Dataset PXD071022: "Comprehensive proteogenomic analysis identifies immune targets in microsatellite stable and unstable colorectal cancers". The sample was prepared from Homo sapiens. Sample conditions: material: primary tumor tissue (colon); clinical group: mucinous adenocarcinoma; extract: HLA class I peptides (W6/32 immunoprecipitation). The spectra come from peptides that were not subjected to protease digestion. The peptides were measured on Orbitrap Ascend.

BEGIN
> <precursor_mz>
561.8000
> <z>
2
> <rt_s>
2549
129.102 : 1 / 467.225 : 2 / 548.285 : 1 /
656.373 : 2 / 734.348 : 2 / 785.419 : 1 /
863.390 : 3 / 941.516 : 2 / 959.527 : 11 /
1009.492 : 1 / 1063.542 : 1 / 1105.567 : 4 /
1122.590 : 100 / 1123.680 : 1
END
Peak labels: [(1122.590, "precursor"), (656.373, "b6"), (941.516, "b8"), (467.225, "y3"), (785.419, "b7")]
Rank 1: RLSGIEERY
Match probability: 90%
Competing matches: -
Modified residues: none | Chemical formula: C48H79N15O16 | Calculated mass: 1121.5829 Da | Precursor mass error: +2.2 ppm | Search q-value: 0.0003 | From protein: Spectrin beta chain, non-erythrocytic 1 (SPTBN1, Q01082) | Residues: 823-831 | Neutral mass: 1121.585 Da